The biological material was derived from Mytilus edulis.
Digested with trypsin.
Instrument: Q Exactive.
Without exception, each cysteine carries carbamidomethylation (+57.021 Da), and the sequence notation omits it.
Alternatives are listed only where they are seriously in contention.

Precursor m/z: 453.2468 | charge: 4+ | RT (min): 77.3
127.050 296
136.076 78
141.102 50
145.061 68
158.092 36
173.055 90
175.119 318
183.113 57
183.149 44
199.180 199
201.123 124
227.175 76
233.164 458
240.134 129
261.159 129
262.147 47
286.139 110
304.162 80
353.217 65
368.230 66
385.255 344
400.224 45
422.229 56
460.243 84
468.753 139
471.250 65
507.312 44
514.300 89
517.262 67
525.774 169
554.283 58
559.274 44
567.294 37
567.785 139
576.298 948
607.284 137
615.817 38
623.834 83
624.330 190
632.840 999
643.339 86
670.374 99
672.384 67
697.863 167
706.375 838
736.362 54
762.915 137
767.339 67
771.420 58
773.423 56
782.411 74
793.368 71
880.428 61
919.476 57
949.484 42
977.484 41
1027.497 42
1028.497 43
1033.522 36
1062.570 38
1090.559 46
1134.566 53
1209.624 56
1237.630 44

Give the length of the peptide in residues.
A total of 15 residues.

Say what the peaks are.
y1 = 175.119; y3 = 385.255; y4 = 514.300; y5 = 643.339; y6 2+ = 400.224; y7 2+ = 468.753; y8 2+ = 525.774; y9 2+ = 576.298; y10 2+ = 632.840; y10 3+ = 422.229; y11 2+ = 706.375; y11 3+ = 471.250; y12 2+ = 762.915; b2 = 173.055; b3 = 286.139; y1-NH3 = 158.092; y3-NH3 = 368.230; y6-NH3 = 782.411; y7-NH3 = 919.476; y7-NH3 2+ = 460.243; y8-NH3 = 1033.522; y8-NH3 2+ = 517.262; y9-NH3 = 1134.566; y9-H2O 2+ = 567.294; y9-NH3 2+ = 567.785; y10-H2O 2+ = 623.834; y10-NH3 2+ = 624.330; y11-NH3 2+ = 697.863; a2 = 145.061; internal LL-CO = 199.180; internal LL = 227.175; internal LF-CO = 233.164; internal LF = 261.159

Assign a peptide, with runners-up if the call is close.
GDLLFLTNHREEPIR (prob. 0.99)

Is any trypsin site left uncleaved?
1 found, after R10.